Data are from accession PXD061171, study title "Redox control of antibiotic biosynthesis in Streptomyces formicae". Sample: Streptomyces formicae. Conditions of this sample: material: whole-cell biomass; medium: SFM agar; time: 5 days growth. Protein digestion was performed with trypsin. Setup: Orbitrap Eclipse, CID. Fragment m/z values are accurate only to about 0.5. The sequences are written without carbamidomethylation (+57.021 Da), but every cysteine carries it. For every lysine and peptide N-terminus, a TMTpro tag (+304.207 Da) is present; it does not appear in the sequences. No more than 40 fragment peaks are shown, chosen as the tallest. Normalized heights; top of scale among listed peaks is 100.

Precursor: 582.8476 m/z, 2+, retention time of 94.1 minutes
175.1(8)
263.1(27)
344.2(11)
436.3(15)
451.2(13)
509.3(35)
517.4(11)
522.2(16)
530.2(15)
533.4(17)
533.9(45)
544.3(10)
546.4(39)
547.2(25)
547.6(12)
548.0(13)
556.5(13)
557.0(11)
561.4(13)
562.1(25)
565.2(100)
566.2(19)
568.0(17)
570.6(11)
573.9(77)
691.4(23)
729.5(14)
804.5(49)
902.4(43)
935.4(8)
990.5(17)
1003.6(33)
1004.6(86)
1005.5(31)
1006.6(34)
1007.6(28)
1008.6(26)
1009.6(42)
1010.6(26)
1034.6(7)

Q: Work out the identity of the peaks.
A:
175.1 y1 +R
729.5 y6
436.3 b1 +M
691.4 b4 +LAA
804.5 b5 +L
990.5 b6 +W
344.2 y2-NH3
573.9 precursor-H2O^2

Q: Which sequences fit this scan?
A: MLAALWR, 90%